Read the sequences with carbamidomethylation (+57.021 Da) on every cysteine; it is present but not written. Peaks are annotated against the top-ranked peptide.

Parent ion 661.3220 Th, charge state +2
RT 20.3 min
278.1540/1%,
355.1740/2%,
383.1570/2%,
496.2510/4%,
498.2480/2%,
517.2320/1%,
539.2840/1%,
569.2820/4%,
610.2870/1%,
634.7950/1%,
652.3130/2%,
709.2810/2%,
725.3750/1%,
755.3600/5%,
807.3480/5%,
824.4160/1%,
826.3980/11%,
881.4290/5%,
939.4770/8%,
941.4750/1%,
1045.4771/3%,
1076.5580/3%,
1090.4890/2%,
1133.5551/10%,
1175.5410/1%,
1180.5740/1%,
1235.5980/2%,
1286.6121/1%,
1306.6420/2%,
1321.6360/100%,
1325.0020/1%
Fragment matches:
- 278.1540: y2
- 496.2510: b5
- 498.2480: y4
- 569.2820: y5
- 652.3130: precursor-H2O++
- 755.3600: y6
- 824.4160: b8
- 826.3980: y7
- 881.4290: b9
- 939.4770: y8
- 1076.5580: y9
- 1133.5551: y10
- 1175.5410: b11
First choice: STGHLAWAGYMK, very high, 99%
Mass error: +0.7 ppm
Matched intensity: 31%
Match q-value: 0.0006
Order not shown by the fragments: S1-T2

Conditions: The analysed material came from Phytophthora nicotianae. Conditions of this sample: material: zoospore cell body membrane fraction; time: zoospore stage; medium: V8 liquid medium, then 2% water agar for 7 days, zoospores released in water; extract: membrane-enriched (Mem-PER), SDS-PAGE gel band in-gel tryptic digest. Digestion of the proteins employed trypsin. Recorded on timsTOF Pro.